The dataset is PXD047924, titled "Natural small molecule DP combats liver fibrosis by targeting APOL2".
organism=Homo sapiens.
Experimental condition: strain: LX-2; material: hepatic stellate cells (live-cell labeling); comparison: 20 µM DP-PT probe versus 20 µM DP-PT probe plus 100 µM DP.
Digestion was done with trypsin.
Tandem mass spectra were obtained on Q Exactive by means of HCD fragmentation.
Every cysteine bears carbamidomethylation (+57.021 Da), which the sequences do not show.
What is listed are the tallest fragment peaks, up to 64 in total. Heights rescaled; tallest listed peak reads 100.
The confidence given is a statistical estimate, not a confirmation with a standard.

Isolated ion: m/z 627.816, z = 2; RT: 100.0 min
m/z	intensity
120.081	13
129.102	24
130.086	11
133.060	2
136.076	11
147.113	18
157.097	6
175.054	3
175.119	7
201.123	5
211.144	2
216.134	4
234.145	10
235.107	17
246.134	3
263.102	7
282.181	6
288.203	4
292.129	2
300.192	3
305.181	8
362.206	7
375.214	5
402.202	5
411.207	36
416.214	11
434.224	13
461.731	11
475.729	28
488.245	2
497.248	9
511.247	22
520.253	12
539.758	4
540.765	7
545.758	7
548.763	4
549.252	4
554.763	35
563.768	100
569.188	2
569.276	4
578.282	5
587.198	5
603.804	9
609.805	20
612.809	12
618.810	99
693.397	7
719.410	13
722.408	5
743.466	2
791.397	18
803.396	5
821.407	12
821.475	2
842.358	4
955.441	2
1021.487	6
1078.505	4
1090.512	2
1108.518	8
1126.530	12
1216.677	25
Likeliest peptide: VSILAAIDEASK with a calcium ion in place of two protons (+37.947 Da); the site is not settled - 0.90
From protein: Apolipoprotein A-I (APOA1, P15497)
Location: 249-260
Fragment ions:
y1-H2O 129.102
y1-NH3 130.086
y1 147.113
y2-H2O 216.134
y2 234.145
b3-H2O 282.181
b3 300.192
y3 305.181
y4-H2O 416.214
y4 434.224
y5-H2O 569.188
y11-H2O++ 569.276
y11++ 578.282
y5 587.198
prec-H2O++ 618.810
b8-H2O 803.396
b8 821.407
y8 842.358
y9 955.441
b10 1021.487
b11-H2O 1090.512
b11 1108.518